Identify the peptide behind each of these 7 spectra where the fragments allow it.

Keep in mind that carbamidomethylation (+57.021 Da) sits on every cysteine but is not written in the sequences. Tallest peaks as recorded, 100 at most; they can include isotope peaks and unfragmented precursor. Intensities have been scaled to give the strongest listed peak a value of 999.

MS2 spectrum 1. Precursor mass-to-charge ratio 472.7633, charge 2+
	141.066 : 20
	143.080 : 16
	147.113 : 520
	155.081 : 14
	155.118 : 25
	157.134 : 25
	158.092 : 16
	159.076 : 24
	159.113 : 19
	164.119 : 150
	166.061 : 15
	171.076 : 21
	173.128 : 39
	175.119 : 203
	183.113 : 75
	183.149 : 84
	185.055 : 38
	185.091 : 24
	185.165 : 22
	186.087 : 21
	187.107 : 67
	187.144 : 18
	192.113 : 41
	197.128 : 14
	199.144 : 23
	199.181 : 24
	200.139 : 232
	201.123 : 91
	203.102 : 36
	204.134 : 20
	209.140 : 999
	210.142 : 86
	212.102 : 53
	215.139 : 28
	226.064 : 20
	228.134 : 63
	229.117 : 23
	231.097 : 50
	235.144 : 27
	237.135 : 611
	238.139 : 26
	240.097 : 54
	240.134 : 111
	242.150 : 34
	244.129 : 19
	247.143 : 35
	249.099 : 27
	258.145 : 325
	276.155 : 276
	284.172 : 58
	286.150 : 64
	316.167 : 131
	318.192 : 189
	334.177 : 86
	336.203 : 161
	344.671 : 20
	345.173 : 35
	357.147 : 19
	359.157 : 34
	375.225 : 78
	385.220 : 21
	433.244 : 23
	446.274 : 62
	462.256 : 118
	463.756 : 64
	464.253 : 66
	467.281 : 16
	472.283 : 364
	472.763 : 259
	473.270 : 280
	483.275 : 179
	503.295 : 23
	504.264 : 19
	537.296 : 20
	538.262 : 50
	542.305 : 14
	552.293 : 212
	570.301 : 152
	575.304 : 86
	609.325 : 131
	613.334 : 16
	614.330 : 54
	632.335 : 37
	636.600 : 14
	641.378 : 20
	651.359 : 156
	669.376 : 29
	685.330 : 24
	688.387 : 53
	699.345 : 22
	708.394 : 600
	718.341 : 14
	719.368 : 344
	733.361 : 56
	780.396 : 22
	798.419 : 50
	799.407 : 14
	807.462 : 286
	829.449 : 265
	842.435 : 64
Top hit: HVVFSVEK
Match confidence: high, 99%
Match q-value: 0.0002
Organism: Caenorhabditis elegans
Fragment ions: 147.113 (y1+) | 159.113 (int. SV-CO) | 187.107 (int. SV) | 199.144 (int. VV) | 201.123 (int. VE-CO) | 209.140 (a2+) | 210.142 (a2+ isotope) | 229.117 (int. VE) | 237.135 (b2+) | 238.139 (b2+ isotope) | 247.143 (int. VF) | 258.145 (y2-H2O+) | 276.155 (y2+) | 316.167 (int. VFS-H2O) | 318.192 (b3-H2O+) | 334.177 (int. VFS) | 336.203 (b3+) | 375.225 (y3+) | 433.244 (int. VVFS) | 462.256 (y4+) | 463.756 (p-H2O++) | 464.253 (p-NH3++) | 472.763 (p++) | 483.275 (b4+) | 542.305 (a5+) | 552.293 (b5-H2O+) | 570.301 (b5+) | 609.325 (y5+) | 641.378 (a6+) | 651.359 (b6-H2O+) | 669.376 (b6+) | 708.394 (y6+) | 780.396 (b7-H2O+) | 798.419 (b7+) | 807.462 (y7+)

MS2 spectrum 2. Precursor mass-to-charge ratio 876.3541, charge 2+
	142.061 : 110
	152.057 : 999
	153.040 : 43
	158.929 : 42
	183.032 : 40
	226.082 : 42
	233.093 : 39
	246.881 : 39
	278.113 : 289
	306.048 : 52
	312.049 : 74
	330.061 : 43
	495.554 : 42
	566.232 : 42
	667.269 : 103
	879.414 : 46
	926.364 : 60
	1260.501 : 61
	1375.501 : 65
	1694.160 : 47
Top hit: YNVDGNYCVTCGSDK
Match confidence: fairly high, 90%
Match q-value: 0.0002
Organism: Caenorhabditis elegans
Fragment ions: 278.113 (b2+) | 566.232 (y5+) | 667.269 (y6+) | 926.364 (y8+) | 1260.501 (y11+) | 1375.501 (y12+)

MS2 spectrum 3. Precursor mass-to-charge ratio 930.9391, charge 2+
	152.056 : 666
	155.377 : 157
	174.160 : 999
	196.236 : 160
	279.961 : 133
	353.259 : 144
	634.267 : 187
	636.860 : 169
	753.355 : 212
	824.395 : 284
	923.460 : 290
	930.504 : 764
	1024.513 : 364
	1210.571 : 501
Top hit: EYGSTLWTVASDYNVR
Match confidence: fairly high, 90%
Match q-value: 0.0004
Organism: Caenorhabditis elegans
Fragment ions: 753.355 (y6+) | 824.395 (y7+) | 923.460 (y8+) | 1024.513 (y9+) | 1210.571 (y10+)

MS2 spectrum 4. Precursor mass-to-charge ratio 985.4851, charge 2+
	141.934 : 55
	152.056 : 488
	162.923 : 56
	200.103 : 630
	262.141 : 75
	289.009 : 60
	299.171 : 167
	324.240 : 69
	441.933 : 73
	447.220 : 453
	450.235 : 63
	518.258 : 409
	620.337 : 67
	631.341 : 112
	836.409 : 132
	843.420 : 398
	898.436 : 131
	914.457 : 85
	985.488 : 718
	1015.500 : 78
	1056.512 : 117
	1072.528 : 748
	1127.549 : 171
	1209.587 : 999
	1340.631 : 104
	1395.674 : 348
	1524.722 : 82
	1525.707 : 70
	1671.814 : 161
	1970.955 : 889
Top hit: GAAVFESVHGTAPDIAGQDK
Match confidence: high, 99%
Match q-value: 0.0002
Organism: Caenorhabditis elegans
Fragment ions: 200.103 (b3+) | 262.141 (y2+) | 299.171 (b4+) | 447.220 (y4+) | 518.258 (y5+) | 631.341 (y6+) | 836.409 (y16++) | 843.420 (y8+) | 898.436 (b9+) | 914.457 (y9+) | 985.488 (p++) | 1015.500 (y10+) | 1056.512 (b11+) | 1072.528 (y11+) | 1127.549 (b12+) | 1209.587 (y12+) | 1395.674 (y14+) | 1524.722 (y15+) | 1671.814 (y16+)

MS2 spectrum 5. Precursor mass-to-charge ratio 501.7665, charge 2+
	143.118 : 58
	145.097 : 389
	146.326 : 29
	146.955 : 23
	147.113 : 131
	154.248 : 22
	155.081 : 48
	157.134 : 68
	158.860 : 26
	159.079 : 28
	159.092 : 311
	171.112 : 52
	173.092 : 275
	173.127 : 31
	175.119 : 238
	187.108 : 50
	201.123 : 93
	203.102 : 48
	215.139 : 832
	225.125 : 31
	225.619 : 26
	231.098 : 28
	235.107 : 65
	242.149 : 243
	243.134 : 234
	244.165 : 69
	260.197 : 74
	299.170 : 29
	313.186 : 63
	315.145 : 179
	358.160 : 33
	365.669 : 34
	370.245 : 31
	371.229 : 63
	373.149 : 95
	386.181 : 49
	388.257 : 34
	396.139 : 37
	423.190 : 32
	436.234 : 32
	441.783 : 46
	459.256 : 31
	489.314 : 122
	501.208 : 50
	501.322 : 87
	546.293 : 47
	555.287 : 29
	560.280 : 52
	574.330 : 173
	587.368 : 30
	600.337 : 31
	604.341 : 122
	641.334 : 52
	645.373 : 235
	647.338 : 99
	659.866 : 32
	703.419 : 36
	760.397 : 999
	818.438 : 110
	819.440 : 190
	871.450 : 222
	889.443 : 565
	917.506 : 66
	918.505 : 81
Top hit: IEDAWQLK
Match confidence: high, 99%
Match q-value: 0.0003
Organism: Caenorhabditis elegans
Fragment ions: 147.113 (y1+) | 159.092 (immonium W) | 215.139 (a2+) | 225.125 (b2-H2O+) | 242.149 (int. QL) | 243.134 (b2+) | 260.197 (y2+) | 315.145 (int. WQ) | 358.160 (b3+) | 370.245 (y3-H2O+) | 371.229 (y3-NH3+) | 373.149 (int. DAW) | 386.181 (int. AWQ) | 388.257 (y3+) | 501.208 (int. DAWQ) | 574.330 (y4+) | 645.373 (y5+) | 760.397 (y6+) | 889.443 (y7+)

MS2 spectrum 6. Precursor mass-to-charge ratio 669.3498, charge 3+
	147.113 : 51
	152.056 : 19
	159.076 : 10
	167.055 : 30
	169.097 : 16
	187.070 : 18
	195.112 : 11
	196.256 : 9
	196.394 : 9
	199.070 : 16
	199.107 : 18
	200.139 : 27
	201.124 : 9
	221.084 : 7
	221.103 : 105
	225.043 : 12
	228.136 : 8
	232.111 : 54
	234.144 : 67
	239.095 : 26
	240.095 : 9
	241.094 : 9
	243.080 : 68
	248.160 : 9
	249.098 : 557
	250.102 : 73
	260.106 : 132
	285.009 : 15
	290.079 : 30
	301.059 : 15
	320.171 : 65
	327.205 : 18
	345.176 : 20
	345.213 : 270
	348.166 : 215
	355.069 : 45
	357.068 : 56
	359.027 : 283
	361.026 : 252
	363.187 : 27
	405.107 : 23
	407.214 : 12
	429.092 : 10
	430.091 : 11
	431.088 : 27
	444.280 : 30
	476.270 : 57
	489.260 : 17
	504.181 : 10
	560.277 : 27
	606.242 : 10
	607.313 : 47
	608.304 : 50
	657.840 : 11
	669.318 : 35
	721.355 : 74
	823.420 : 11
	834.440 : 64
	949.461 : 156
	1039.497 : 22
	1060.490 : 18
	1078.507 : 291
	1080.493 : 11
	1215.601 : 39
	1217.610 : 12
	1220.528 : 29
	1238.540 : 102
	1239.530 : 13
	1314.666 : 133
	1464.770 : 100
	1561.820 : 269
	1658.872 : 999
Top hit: [Gln->pyro-Glu]-QHVPPPPRPEDLSEVPTK
Match confidence: fairly high, 90%
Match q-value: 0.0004
Organism: Caenorhabditis elegans
Fragment ions: 147.113 (y1+) | 195.112 (int. PP) | 199.107 (int. PT) | 201.124 (int. LS) | 221.103 (a2+) | 248.160 (y2+) | 249.098 (b2+) | 250.102 (b2+ isotope) | 327.205 (y3-H2O+) | 345.213 (y3+) | 348.166 (b3+) | 444.280 (y4+) | 608.304 (b11-H2O++) | 1464.770 (y13+) | 1561.820 (y14+) | 1658.872 (y15+)

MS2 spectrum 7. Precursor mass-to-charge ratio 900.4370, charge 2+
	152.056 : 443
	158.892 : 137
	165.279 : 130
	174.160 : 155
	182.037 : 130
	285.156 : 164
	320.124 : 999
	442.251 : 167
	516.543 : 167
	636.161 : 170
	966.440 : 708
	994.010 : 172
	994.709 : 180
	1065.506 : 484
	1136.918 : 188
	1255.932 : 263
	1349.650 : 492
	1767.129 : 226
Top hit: SSYLGNLVCCEGIVTK
Match confidence: low, 60%
Next best: something else - low, 40%
Fragment ions: 285.156 (int. LGN) | 320.124 (b3-H2O+) | 966.440 (y8+) | 1065.506 (y9+) | 1349.650 (y12+)

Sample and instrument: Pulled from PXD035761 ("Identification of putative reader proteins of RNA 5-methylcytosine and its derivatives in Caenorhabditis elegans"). The sample was prepared from Caenorhabditis elegans. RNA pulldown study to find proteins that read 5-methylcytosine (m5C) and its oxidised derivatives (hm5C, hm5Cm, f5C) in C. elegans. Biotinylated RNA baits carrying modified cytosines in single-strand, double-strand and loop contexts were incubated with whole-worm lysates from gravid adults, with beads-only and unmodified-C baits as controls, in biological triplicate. Proteins were subjected to digestion with trypsin. Measured on Q Exactive. The peak lists were processed by MaxQuant, which moves fragments of known charge to their 1+ m/z.